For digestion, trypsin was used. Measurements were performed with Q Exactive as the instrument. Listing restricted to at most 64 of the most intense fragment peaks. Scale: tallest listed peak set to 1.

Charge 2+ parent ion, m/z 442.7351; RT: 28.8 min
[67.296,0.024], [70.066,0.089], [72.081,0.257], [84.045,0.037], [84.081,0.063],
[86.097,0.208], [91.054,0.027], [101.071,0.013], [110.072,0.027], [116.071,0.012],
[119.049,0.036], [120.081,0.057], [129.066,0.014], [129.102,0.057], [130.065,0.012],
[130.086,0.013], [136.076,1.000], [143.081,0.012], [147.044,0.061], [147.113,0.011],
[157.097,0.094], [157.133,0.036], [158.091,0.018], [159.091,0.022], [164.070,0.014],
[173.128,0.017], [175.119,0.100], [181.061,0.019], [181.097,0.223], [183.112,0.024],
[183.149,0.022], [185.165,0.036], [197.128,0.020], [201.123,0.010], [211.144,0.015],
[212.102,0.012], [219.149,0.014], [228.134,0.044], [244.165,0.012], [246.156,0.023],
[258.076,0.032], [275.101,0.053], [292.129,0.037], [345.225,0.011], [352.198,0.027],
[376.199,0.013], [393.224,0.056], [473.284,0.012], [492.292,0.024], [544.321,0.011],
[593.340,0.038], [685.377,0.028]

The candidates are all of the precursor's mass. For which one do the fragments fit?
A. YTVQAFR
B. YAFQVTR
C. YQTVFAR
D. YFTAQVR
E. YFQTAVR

C, that is, YQTVFAR.

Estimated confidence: 0.99
Marked peaks: 72.081 = imm V; 84.045 = imm Q-NH3; 101.071 = imm Q; 120.081 = imm F; 136.076 = imm Y; 158.091 = y1-NH3; 173.128 = int(TV-CO); 175.119 = y1; 183.112 = int(TV-H2O); 201.123 = int(TV); 246.156 = y2; 275.101 = b2-NH3; 292.129 = b2; 352.198 = y6-H2O^2; 376.199 = y3-NH3; 393.224 = y3; 492.292 = y4; 593.340 = y5